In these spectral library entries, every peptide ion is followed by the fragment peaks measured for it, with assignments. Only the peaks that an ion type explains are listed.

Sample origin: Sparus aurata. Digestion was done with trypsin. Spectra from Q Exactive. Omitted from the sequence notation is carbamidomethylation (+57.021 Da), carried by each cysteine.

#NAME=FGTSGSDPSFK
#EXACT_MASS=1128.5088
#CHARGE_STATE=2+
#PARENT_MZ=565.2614
mass/charge | RA | assignment
:-: | :-: | :-:
84.081 | 11 | imm K-NH3
120.081 | 100 | imm F
129.102 | 9 | y1-H2O
130.086 | 8 | y1-NH3
147.112 | 17 | y1
159.076 | 4 | GT internal
177.102 | 7 | a2
205.097 | 19 | b2
294.181 | 12 | y2
306.143 | 9 | b3
381.212 | 10 | y3
403.686 | 6 | y8-H2O++
478.265 | 68 | y4
680.328 | 5 | y6
737.343 | 14 | y7
824.373 | 9 | y8
//
Chance of being right: 99%